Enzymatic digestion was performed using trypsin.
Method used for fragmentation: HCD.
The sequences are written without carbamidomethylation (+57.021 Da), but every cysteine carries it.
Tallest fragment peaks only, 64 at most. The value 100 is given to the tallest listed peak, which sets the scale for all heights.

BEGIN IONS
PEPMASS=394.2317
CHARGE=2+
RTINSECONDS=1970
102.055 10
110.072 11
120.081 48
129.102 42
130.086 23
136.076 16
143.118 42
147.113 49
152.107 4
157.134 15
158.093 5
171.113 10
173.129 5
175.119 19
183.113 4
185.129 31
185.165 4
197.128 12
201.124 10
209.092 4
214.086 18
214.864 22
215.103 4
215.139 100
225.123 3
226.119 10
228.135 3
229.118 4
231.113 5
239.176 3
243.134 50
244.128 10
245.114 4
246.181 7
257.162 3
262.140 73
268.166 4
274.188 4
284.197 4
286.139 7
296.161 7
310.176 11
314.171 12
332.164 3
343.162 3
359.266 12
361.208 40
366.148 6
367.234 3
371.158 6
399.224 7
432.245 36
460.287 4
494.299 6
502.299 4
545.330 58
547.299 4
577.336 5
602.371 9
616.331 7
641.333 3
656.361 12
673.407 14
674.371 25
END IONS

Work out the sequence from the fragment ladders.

From precursor m/z 394.2317 and charge 2+, the neutral mass comes to 786.449 Da.

Series: y; read from: C-terminus; start: water plus a proton (19.018):
y1 147.113: +128.095 = K
y2 262.140: +115.027 = D
y3 361.208: +99.068 = V
y4 432.245: +71.037 = A
y5 545.330: +113.085 = L/I
y6 674.371: +129.041 = E
Difference between MH+ and the last y ion: 113.09 = L/I

The peptide comes out as LELAVDK, calculated mass 786.449 Da. Telling L from I takes more than these masses.

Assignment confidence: firm, 99%
Assigned peaks: 147.113 y1; 262.140 y2; 361.208 y3; 432.245 y4; 545.330 y5; 674.371 y6; 243.134 b2; 129.102 y1-H2O; 130.086 y1-NH3; 244.128 y2-H2O; 245.114 y2-NH3; 656.361 y6-H2O; 225.123 b2-H2O; 215.139 a2; 143.118 int AV-CO; 157.134 int LA-CO; 171.113 int AV; 185.129 int LA; 215.103 int VD; 284.197 int LAV; 286.139 int AVD; 296.161 int ELA-H2O; 314.171 int ELA; 399.224 int LAVD; 102.055 immonium E